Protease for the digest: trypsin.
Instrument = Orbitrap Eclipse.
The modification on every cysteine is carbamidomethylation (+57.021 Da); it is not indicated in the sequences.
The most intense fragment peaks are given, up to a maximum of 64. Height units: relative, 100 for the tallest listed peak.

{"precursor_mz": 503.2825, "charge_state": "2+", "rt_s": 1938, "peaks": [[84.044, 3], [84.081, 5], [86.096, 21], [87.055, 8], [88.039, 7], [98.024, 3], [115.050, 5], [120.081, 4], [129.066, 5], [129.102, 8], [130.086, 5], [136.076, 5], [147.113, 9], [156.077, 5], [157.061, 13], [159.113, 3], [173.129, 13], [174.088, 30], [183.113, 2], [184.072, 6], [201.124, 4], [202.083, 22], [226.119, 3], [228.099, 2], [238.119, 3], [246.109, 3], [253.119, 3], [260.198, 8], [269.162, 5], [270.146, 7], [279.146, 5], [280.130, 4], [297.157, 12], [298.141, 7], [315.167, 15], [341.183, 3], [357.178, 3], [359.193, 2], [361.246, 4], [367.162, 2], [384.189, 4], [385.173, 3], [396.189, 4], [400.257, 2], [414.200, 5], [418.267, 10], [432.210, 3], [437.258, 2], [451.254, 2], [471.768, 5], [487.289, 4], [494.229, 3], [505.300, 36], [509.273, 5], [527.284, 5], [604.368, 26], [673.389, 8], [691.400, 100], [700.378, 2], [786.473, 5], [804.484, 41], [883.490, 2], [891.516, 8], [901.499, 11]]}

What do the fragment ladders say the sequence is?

The neutral mass calculated from the precursor m/z 503.2825 and charge 2+ is 1004.550 Da.

y-ion ladder, read starting at the C-terminus, from H2O plus a proton (19.018):
y1 147.113: +128.095 = K
y2 260.198: +113.085 = L/I
y3 361.246: +101.048 = T
y4 418.267: +57.021 = G
y5 505.300: +87.033 = S
y6 604.368: +99.068 = V
y7 691.400: +87.032 = S
y8 804.484: +113.084 = L/I
y9 891.516: +87.032 = S
Last y ion to whole peptide (MH+): 114.04 = N

b ions read from the N-terminal end; the starting point is a proton (1.007):
b2 202.083: +201.076 = a gap that could be N + S
b3 315.167: +113.084 = L/I

The match is NSLSVSGTLK (calculated mass 1004.550 Da). Note that the steps do not separate L from I.

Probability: 0.99
Fragment matches:
  147.113 y1+
  260.198 y2+
  361.246 y3+
  418.267 y4+
  505.300 y5+
  604.368 y6+
  691.400 y7+
  804.484 y8+
  891.516 y9+
  202.083 b2+
  315.167 b3+
  129.102 y1-H2O+
  130.086 y1-NH3+
  400.257 y4-H2O+
  487.289 y5-H2O+
  673.389 y7-H2O+
  786.473 y8-H2O+
  437.258 y9-H2O++
  184.072 b2-H2O+
  297.157 b3-H2O+
  298.141 b3-NH3+
  384.189 b4-H2O+
  385.173 b4-NH3+
  87.055 a1+
  174.088 a2+
  173.129 SL-CO internal
  183.113 SL-H2O internal
  201.124 SL internal
  228.099 SGT-H2O internal
  246.109 SGT internal
  359.193 SGTL internal
  84.081 imm K-NH3
  86.096 imm L/I